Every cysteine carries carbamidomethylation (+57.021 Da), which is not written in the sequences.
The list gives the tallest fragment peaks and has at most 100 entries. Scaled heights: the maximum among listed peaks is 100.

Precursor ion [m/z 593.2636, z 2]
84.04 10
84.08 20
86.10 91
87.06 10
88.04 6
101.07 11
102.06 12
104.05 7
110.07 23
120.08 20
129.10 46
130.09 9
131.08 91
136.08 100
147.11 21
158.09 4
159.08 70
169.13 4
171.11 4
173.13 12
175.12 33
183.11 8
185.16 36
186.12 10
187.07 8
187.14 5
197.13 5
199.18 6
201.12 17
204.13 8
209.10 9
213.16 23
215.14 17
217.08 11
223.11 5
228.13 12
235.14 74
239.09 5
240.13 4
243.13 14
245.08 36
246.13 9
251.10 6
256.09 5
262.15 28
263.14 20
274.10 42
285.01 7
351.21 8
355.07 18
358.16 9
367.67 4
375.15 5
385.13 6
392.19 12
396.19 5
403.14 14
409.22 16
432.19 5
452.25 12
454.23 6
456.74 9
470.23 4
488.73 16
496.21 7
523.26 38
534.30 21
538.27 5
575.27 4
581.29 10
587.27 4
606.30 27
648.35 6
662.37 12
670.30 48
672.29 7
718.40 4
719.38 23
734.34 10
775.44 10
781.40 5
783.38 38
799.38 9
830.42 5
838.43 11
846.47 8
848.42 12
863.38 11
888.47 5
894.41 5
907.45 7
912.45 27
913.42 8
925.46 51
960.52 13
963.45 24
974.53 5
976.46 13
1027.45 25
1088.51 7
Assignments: {"y1 +R": 175.12, "y2 +S": 262.15, "y3 +F": 409.22, "y4 +N": 523.26, "y5 +M(ox)": 670.30, "y6 +L": 783.38, "y6++": 392.19, "y8 +DE": 1027.45, "b2 +SA": 159.08, "b3 +D": 274.10, "b4 +E": 403.14, "y1-NH3": 158.09, "y5-CH4SO": 606.30, "y6-CH4SO": 719.38, "y7-CH4SO": 848.42, "y7-H2O": 894.41, "y8-CH4SO": 963.45, "b3-H2O": 256.09, "b4-H2O": 385.13, "a2": 131.08, "a4": 375.15, "int DEL": 358.16, "immonium E-H2O": 84.04, "immonium L/I": 86.10, "immonium N": 87.06, "immonium D": 88.04, "immonium E": 102.06, "immonium M": 104.05, "immonium F": 120.08}
Proposed peptide: SADELM(ox)NFSR - near certain
Modifications: oxidation on M6
Molecular formula: C48H76N14O19S
Calculated mass: 1184.5132 Da
Explained intensity: 43%
Stretches of unproven order: S1-A2

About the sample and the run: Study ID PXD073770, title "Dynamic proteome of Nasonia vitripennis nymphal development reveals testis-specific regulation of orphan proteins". The material is from Nasonia vitripennis. The proteins had been digested by trypsin. MS used: Q Exactive HF.